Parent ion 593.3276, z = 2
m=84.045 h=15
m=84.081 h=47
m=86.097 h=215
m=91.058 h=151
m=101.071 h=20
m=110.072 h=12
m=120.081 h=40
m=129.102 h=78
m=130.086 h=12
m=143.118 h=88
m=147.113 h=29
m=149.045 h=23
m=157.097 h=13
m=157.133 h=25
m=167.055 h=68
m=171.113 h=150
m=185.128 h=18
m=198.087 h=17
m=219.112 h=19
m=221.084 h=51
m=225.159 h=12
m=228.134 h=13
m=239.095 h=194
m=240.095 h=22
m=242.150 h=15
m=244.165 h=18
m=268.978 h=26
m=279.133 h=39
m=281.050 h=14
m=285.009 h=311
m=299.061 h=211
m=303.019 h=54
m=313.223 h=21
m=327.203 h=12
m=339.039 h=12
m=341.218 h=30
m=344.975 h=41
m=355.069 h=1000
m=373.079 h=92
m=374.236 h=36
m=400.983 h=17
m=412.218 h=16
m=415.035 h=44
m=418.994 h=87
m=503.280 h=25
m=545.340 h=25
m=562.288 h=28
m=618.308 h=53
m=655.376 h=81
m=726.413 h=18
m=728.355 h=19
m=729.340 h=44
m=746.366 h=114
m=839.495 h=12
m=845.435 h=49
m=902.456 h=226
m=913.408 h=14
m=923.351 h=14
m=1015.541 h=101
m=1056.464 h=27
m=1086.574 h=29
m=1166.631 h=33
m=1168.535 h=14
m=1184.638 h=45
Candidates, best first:
1. VALGVQDENLK - very strong, 99%
Modifications: none
Theoretical neutral mass: 1184.6401 Da
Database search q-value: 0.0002
Neutral mass: 1184.641 Da
Peak labels:
mz,ion
147.113,y1
374.236,y3
503.280,y4
618.308,y5
746.366,y6
845.435,y7
902.456,y8
1015.541,y9
1086.574,y10
171.113,b2
341.218,b4
129.102,y1-H2O
130.086,y1-NH3
728.355,y6-H2O
729.340,y6-NH3
143.118,a2
313.223,a4
242.150,internal-ALG
84.045,imm. E-H2O
84.081,imm. K-NH3
86.097,imm. L/I
101.071,imm. Q

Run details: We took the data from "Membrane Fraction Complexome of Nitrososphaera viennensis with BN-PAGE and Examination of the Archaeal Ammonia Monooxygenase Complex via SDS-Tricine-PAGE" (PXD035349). The sample material stems from Nitrososphaera viennensis EN76. The study characterises the membrane protein complexes of the ammonia-oxidizing archaeon Nitrososphaera viennensis to determine the subunit composition of the ammonia monooxygenase (AMO) complex. Membrane proteins from bioreactor-grown cells were separated by blue native PAGE, and gel bands were analysed by proteomics. The main AMO band was further resolved by SDS-Tricine-PAGE, and an AmoC band was digested with trypsin, chymotrypsin or GluC to distinguish AmoC homologs. Experimental condition: strain: EN76; material: membrane fraction; medium: freshwater medium with ammonium chloride and pyruvate; setting: continuous bioreactor culture; extract: n-dodecyl-beta-D-maltoside solubilised membrane proteins, gel bands. The protease used was trypsin. The spectra were recorded on Q Exactive HF. Note that fragments of known charge are reported as if singly charged.